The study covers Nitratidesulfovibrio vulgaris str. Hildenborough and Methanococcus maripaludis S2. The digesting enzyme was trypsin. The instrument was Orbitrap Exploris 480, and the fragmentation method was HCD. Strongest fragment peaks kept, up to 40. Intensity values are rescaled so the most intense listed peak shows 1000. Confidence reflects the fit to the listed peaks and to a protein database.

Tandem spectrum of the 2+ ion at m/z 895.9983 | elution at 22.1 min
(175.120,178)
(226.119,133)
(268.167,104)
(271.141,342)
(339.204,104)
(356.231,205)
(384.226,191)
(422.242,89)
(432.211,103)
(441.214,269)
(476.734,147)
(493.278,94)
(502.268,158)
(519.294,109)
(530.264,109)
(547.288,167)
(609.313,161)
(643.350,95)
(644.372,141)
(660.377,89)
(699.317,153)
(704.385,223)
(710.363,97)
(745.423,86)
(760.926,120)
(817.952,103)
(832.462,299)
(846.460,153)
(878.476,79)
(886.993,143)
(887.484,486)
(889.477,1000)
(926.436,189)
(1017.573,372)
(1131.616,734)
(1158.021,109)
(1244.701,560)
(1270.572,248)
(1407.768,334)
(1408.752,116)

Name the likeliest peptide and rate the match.
1) VGNLYLNKGSTGALVER: 0.99

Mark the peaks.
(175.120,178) y(1)+
(226.119,133) n/a
(268.167,104) n/a
(271.141,342) b(3)+
(339.204,104) n/a
(356.231,205) a(4)+
(384.226,191) b(4)+
(422.242,89) n/a
(432.211,103) n/a
(441.214,269) n/a
(476.734,147) n/a
(493.278,94) n/a
(502.268,158) n/a
(519.294,109) a(5)+
(530.264,109) b(5)-NH3+
(547.288,167) b(5)+
(609.313,161) n/a
(643.350,95) b(6)-NH3+
(644.372,141) y(6)+
(660.377,89) b(6)+
(699.317,153) n/a
(704.385,223) y(13)++
(710.363,97) n/a
(745.423,86) y(7)+
(760.926,120) y(14)++
(817.952,103) y(15)++
(832.462,299) y(8)+
(846.460,153) y(16)++
(878.476,79) n/a
(886.993,143) prec-H2O++
(887.484,486) prec-NH3++
(889.477,1000) y(9)+
(926.436,189) n/a
(1017.573,372) y(10)+
(1131.616,734) y(11)+
(1158.021,109) n/a
(1244.701,560) y(12)+
(1270.572,248) n/a
(1407.768,334) y(13)+
(1408.752,116) n/a

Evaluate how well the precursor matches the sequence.
Theoretical m/z = 895.9916, thus error = +7.5 ppm.